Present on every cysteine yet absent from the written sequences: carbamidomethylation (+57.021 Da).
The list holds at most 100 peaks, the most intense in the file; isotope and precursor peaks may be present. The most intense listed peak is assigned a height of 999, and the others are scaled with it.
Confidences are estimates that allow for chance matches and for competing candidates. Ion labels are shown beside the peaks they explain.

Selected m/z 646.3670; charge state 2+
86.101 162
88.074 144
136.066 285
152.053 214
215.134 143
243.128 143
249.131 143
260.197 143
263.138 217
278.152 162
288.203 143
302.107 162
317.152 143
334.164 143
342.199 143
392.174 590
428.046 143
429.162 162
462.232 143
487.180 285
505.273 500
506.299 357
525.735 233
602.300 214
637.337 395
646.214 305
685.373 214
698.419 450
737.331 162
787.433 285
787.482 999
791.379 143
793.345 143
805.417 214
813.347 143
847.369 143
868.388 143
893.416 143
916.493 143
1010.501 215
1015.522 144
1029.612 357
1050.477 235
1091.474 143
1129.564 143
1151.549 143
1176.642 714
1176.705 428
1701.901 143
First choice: not identified

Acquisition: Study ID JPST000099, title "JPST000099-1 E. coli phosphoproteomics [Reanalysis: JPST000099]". Sample species: Escherichia coli. Bacterial proteins digested, phosphopeptides enriched with an optimised protocol, analysed by LC-MS/MS on a TripleTOF 5600. The sample: extract: phosphopeptide enrichment. The peptides come from proteins digested with trypsin. Data were collected on TripleTOF 5600.